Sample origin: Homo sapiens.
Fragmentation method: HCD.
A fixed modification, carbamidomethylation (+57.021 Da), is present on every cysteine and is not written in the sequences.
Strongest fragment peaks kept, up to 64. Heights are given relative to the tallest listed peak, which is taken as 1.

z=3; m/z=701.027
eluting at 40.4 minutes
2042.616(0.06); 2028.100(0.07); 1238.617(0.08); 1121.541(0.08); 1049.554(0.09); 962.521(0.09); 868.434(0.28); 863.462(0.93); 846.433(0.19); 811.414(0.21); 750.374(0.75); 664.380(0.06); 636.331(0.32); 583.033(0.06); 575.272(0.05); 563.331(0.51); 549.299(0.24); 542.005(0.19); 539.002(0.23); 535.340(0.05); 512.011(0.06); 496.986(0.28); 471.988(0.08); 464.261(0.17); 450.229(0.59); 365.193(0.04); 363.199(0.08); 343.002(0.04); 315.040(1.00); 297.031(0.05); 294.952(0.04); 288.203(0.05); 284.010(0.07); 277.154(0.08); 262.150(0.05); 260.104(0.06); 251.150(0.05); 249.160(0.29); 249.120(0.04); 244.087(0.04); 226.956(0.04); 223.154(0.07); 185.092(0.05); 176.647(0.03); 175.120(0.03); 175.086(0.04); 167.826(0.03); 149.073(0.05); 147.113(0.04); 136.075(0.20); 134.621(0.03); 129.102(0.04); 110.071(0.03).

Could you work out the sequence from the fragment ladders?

The 3+ precursor at m/z 701.027 corresponds to a neutral mass of 2100.059 Da.

Reading the y ions from the C-terminus, with water plus a proton (19.018) as the start:
y1 175.120: +156.102 = R
y2 262.150: +87.030 = S
y3 363.199: +101.049 = T
y4 450.229: +87.030 = S
y5 549.299: +99.070 = V
y6 636.331: +87.032 = S
y7 750.374: +114.043 = N
y8 863.462: +113.088 = L/I
y9 962.521: +99.059 = V
y10 1049.554: +87.033 = S
Going from the last y ion to the whole peptide (MH+): 1051.51 = a gap, not read here

Reading the b ions from the N-terminus, with a proton (1.007) as the start:
b2 251.150: +250.143 = a gap that may be H + L/I (this step gives no order)
b3 365.193: +114.043 = N
b4 464.261: +99.068 = V
b5 563.331: +99.070 = V
b6 664.380: +101.049 = T
b7 811.414: +147.034 = M(+15.99)
b8 868.434: +57.020 = G
b 1238.617: +370.183 = a gap, not read here

Joining the ladders at b 868.434 and y 1049.554: 184.09 = a gap that may be P + S (this step gives no order)

Together the steps give [250.143]NVVTM[+15.9949]G[184.09]SVLNSVSTSR, with each open stretch written as its mass. Read L as L or I.

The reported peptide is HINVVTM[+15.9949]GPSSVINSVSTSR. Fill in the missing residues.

Gap 250.143 -> HI (250.143)
Gap 184.09 -> PS (184.085)
The whole peptide comes to 2100.063 Da, against 2100.059 measured.

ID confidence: almost certain
Peak labels:
y8: 863.462
y7: 750.374
y4: 450.229
b5: 563.331
y6: 636.331
b8: 868.434
y5: 549.299
b7: 811.414
y8-NH3: 846.433
b4: 464.261
y10: 1049.554
y9: 962.521
y3: 363.199
b11-H2O: 1121.541
b12: 1238.617
a2: 223.154
b6: 664.380
b2: 251.150
y2: 262.150
PS internal: 185.092
b3: 365.193
y1: 175.120
immonium H: 110.071